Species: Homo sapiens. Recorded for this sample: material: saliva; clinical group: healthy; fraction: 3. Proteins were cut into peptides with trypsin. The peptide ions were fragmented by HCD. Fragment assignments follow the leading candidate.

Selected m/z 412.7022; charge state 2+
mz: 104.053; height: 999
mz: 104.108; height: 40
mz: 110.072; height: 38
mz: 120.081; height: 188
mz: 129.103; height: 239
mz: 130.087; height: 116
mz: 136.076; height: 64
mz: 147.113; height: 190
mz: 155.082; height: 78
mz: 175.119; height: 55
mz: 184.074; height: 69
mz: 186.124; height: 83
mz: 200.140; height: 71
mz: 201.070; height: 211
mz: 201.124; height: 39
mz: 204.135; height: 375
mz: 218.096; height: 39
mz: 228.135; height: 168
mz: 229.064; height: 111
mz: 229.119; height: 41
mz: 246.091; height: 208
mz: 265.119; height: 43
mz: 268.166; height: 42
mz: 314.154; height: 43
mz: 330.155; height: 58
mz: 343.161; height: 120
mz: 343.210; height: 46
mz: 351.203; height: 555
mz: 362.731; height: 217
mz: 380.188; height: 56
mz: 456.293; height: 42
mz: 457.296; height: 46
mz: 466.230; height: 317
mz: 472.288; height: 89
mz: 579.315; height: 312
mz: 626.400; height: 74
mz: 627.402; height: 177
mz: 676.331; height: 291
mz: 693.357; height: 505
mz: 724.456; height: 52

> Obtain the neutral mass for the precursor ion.
The expression (m/z − 1.00728) × 2 evaluates to 823.390 Da.

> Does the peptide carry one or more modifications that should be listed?
No reportable modification.

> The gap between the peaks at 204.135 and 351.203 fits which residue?
It works out to 147.068, which fits phenylalanine (F) (residue mass 147.068).

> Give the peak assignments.
  147.113 y1
  204.135 y2
  351.203 y3
  466.230 y4
  579.315 y5
  693.357 y6
  246.091 b2
  129.103 y1-H2O
  130.087 y1-NH3
  186.124 y2-H2O
  676.331 y6-NH3
  229.064 b2-NH3
  218.096 a2
  200.140 int(NL-CO)
  201.124 int(LD-CO)
  228.135 int(NL)
  229.119 int(LD)
  343.161 int(NLD)
  104.053 Imm-M
  120.081 Imm-F

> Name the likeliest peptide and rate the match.
MNLDFGK [firm, 99%]

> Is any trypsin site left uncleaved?
The peptide contains none.

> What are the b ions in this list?
b2.

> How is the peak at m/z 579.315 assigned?
Identity of m/z 579.315: y5 - the last 5 residues (LDFGK), charge 1+.

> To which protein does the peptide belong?
Protein-glutamine gamma-glutamyltransferase Z (TGM7, Q96PF1), residues 553 to 559.